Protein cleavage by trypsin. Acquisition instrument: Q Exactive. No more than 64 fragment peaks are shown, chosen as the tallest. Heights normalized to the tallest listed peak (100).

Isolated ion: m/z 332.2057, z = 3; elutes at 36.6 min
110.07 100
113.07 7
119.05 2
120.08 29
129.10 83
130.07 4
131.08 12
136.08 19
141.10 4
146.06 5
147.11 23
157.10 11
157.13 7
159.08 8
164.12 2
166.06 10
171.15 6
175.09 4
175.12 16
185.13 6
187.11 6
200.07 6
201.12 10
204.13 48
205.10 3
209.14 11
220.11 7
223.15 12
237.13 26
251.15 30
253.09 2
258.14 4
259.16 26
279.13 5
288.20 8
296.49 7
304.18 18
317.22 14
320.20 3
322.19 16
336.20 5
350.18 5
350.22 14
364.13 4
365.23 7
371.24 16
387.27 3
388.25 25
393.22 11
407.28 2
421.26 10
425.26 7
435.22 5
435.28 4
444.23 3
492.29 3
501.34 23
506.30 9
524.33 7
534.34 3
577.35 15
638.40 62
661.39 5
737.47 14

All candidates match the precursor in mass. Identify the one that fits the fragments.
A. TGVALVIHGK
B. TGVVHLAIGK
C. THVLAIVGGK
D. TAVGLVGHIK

Option B.

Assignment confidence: 0.99
Assigned peaks:
110.07,imm(H)
129.10,y1-H2O
131.08,a2
147.11,y1
157.10,internal GV
157.13,internal LA-CO
159.08,b2
185.13,internal LA
187.11,y2-NH3
204.13,y2
209.14,internal VH-CO
223.15,internal HL-CO
237.13,internal VH
251.15,internal HL
258.14,b3
317.22,y3
322.19,internal HLA
336.20,internal VVH
350.22,internal VHL
388.25,y4
393.22,internal GVVH
421.26,internal VHLA
501.34,y5
638.40,y6
737.47,y7